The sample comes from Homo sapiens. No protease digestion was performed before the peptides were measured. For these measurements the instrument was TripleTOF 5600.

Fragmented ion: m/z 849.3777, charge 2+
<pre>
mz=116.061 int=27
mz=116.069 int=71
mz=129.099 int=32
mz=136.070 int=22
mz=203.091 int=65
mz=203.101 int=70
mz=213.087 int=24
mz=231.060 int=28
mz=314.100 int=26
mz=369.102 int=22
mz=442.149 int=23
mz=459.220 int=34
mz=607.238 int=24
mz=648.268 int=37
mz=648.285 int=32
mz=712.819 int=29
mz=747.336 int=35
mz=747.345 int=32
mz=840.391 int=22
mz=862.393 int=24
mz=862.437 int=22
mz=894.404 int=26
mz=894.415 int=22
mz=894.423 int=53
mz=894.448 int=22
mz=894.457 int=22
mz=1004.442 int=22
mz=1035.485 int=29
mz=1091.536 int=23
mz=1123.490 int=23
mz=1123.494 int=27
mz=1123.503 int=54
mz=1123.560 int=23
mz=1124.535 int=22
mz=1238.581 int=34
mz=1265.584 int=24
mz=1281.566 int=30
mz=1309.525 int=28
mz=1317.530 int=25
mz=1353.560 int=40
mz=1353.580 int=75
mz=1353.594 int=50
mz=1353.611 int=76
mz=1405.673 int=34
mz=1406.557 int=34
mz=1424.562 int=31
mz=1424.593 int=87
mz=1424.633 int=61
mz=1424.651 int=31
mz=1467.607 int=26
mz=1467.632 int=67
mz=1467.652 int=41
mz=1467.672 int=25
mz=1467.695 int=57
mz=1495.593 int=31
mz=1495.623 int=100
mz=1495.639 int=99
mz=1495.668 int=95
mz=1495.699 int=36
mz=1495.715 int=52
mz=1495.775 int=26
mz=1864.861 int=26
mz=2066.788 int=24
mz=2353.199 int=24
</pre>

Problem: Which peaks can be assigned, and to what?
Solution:
y1	116.069
y2	203.101
y10	1091.536
y13	1467.695
b2	231.060
b5	607.238
b7	862.393
b9	1124.535
b10	1238.581
b11	1353.580
b12	1424.593
b12(2+)	712.819
b13	1495.639
b3-18	314.100
b4-18	442.149
b12-18	1406.557
a13	1467.652
precursor-18(2+)	840.391

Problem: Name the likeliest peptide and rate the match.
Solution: DDTQFVRFDNDAASP
Chance of being right: 99%

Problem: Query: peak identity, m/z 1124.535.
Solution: The peak at m/z 1124.535 is the ion b9, which here means the first 9 residues (DDTQFVRFD), charge 1+.

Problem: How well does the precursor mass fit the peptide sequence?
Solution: Calculated m/z: 849.3737; error: +4.7 ppm.

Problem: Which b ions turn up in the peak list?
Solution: b2, b5, b7, b9, b10, b11, b12 and b13.